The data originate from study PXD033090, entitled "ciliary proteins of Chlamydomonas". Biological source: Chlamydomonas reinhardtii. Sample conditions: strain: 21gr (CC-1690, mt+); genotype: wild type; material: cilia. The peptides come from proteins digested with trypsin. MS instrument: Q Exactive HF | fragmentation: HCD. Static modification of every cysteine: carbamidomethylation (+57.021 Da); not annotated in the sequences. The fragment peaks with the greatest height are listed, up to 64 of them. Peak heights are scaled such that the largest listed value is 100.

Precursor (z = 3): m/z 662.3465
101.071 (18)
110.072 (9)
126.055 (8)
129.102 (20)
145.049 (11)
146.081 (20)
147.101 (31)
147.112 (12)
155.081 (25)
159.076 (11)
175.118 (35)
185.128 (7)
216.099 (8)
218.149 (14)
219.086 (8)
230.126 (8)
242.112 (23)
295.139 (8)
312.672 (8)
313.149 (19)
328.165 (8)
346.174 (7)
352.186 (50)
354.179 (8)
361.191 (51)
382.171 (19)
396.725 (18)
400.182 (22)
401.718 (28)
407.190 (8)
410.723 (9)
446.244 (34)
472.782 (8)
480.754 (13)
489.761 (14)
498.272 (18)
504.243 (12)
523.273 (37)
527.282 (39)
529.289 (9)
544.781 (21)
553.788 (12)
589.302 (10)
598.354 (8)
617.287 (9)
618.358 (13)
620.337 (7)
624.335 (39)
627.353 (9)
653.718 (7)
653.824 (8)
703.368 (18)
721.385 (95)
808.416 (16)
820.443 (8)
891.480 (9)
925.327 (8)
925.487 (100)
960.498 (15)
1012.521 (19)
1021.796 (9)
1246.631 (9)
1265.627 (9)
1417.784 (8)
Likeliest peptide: RTHQPTVASQASPPPPDAK (99%)
Mods: none
Elemental formula: C85H137N27O28
Calculated mass: 1984.0126 Da
Error: +2.5 ppm
Intensity explained: 55%
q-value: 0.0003
Protein: Uncharacterized protein (CHLRE_09g387912v5, A0A2K3DDV8)
Observed mass: 1984.018 Da
Order taken from the database: R1-Q4, P5-T6, S12-P13, P15-D17
Peak assignments: 147.112 y1, 218.149 y2, 527.282 y5, 624.335 y6, 312.672 y6(2+), 808.416 y8, 523.273 b4, 721.385 b6, 361.191 b6(2+), 820.443 b7, 410.723 b7(2+), 891.480 b8, 446.244 b8(2+), 489.761 b9(2+), 553.788 b10(2+), 589.302 b11(2+), 129.102 y1-H2O, 703.368 b6-H2O, 352.186 b6-H2O(2+), 401.718 b7-H2O(2+), 960.498 b9-H2O, 480.754 b9-H2O(2+), 544.781 b10-H2O(2+), 1246.631 b12-H2O, 159.076 int. AS, 216.099 int. SQ, 407.190 int. PPPD, 504.243 int. PPPPD, 101.071 Q immonium, 110.072 H immonium